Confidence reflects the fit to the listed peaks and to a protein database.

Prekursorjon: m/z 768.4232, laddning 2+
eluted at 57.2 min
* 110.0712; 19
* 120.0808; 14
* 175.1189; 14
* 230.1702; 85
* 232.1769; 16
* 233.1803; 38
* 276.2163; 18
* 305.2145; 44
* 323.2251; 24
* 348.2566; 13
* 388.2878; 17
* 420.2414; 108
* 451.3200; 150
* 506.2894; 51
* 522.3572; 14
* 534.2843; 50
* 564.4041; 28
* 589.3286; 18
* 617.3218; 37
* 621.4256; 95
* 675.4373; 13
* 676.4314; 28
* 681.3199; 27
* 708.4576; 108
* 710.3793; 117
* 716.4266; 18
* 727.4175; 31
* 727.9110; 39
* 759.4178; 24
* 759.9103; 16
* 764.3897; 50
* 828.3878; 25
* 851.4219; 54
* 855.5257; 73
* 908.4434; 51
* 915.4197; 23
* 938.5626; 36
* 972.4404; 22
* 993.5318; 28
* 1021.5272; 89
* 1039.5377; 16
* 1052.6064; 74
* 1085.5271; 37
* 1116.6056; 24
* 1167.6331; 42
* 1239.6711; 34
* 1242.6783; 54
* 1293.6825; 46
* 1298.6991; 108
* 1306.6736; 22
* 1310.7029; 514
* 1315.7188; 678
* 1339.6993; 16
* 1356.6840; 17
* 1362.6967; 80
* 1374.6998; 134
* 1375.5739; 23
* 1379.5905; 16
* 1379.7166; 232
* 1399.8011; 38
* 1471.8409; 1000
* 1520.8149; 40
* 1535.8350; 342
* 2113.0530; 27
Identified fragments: 451.3200 y1, 564.4041 y2, 621.4256 y3, 708.4576 y4, 855.5257 y5, 1116.6056 y7, 420.2414 b1, 534.2843 b2, 681.3199 b3, 828.3878 b4, 915.4197 b5, 972.4404 b6, 1085.5271 b7, 938.5626 y6-CH4SO, 1052.6064 y7-CH4SO, 617.3218 b3-CH4SO, 764.3897 b4-CH4SO, 851.4219 b5-CH4SO, 908.4434 b6-CH4SO, 1021.5272 b7-CH4SO, 506.2894 a2, 759.4178 prec-H2O²⁺, 759.9103 prec-NH3²⁺, 1535.8350 prec, 120.0808 F immonium, 305.2145 tag ion
Leading candidate: (+304.21)-DNM(+15.99)FSGLK(+304.21)
Estimated probability: 0.99
Other possibilities: n/a
Mass error: +0.5 ppm
Intensity explained: 31%
Bonds covered: 7 of 7
Precursor neutral mass: 1534.832 Da
Residues the ladder does not order: none

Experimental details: The origin of the sample is Rattus norvegicus. Experimental condition: material: hippocampus; time: young adult (8 weeks old at start); tmt mix: ethanol gavage and water gavage rats; fraction: 10. The protease here was trypsin. The instrument in this experiment was Q Exactive HF.